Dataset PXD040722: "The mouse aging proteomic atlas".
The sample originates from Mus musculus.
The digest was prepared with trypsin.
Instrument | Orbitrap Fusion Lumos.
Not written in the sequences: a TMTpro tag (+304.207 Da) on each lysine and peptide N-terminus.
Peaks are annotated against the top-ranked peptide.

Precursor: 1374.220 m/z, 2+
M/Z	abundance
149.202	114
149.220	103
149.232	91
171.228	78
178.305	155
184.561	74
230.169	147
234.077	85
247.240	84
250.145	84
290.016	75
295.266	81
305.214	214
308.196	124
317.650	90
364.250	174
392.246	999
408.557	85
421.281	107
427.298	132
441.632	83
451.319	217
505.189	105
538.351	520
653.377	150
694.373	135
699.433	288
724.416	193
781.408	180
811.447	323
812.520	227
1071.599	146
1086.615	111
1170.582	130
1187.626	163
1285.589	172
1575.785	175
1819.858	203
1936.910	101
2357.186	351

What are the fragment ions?
451.319  y(1)
538.351  y(2)
653.377  y(3)
724.416  y(4)
811.447  y(5)
1071.599  y(7)
1575.785  y(11)
392.246  b(1)
699.433  b(4)
812.520  b(5)
364.250  a(1)
308.196  internal PPL
421.281  internal PPLL
505.189  internal PYED
305.214  tag ion

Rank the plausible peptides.
SPPLLGSESPYEDFLSADSK
Conf.: confident

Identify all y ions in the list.
y1, y2, y3, y4, y5, y7 and y11.

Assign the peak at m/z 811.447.
The peak at m/z 811.447 belongs to y(5), i.e. the last 5 residues (SADSK), charge 1+.